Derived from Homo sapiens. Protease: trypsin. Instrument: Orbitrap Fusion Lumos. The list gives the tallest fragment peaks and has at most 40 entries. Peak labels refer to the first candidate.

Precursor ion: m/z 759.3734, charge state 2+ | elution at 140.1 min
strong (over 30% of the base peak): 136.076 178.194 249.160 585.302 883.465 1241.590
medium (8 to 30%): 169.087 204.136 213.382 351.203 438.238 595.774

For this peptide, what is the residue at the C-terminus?
It is lysine (K).

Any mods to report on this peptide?
No modifications to list.

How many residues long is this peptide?
Peptide length = 13 residues.

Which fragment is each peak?
136.076 [immonium Y], 204.136 [y2], 249.160 [a2], 351.203 [y3], 438.238 [y4], 585.302 [y5], 883.465 [y8], 1241.590 [y11]

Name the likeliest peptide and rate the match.
YLDGWNAIFSFGK, probability 0.99

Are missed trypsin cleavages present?
None.